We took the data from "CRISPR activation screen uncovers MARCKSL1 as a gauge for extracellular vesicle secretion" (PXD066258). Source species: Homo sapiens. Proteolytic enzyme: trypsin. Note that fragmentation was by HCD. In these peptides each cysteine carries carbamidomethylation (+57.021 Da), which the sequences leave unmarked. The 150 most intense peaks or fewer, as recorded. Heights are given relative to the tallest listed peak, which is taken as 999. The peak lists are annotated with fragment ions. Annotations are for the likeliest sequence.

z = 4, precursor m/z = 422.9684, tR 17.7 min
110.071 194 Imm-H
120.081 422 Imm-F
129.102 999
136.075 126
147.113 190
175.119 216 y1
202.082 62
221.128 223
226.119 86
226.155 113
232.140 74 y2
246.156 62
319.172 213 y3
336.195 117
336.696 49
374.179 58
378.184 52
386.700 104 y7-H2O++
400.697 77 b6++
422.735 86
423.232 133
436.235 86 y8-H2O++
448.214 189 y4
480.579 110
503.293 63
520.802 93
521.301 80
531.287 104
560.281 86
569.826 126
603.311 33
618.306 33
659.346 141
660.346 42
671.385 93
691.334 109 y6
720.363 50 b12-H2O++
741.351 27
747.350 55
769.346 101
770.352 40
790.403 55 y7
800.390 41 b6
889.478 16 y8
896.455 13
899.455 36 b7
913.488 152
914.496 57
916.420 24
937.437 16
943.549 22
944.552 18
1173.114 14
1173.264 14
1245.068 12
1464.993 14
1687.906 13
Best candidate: HKVQCFVVDKESGR
Match probability: 98%
Molecular formula: C72H117N23O22S
Error: -1.1 ppm
Share of listed intensity explained: 32%
Backbone bonds with an ion: 7 of 13
Taxon: Homo sapiens
Measured neutral mass: 1687.844 Da
Residues the ladder does not order: H1-F6, D9-K10